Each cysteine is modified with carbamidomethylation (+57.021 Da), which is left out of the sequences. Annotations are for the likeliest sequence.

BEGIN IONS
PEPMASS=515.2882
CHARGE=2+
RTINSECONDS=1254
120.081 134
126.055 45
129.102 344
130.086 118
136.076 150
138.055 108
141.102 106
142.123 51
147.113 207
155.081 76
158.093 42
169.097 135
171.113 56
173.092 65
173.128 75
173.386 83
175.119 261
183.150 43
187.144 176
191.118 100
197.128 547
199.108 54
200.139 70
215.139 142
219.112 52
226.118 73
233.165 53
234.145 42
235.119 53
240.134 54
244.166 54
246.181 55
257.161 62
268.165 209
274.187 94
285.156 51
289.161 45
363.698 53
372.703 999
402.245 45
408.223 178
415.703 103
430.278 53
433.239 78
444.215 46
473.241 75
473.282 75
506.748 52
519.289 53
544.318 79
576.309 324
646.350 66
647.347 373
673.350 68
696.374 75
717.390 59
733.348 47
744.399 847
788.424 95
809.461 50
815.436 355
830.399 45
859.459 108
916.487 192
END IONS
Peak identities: 175.119 is y(1) +R, 519.289 is y(5), 576.309 is y(6) +G, 647.347 is y(7) +A, 744.399 is y(8) +P, 372.703 is y(8)++, 815.436 is y(9) +A, 408.223 is y(9)++, 916.487 is y(10) +T, 215.139 is b(2) +IT, 158.093 is y(1)-NH3, 363.698 is y(8)-H2O++, 197.128 is b(2)-H2O, 268.165 is b(3)-H2O, 187.144 is a(2), 141.102 is internal AP-CO, 155.081 is internal TA-H2O, 169.097 is internal AP, 173.092 is internal TA, 226.118 is internal PAG, 240.134 is internal APA
Match: ITAPAGTTAAR
Confidence: 99%
Also possible: n/a
Modifications: none | Calculated monoisotopic mass: 1028.5615 Da | Explained intensity: 61% | Bonds covered: 7 of 10 | Neutral mass: 1028.562 Da | Order taken from the database: T7-A10

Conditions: The sample: organism: human gut microbiota; material: fecal microbes (stool). The proteins were cleaved with trypsin. How were the spectra acquired? On Orbitrap Fusion, using HCD.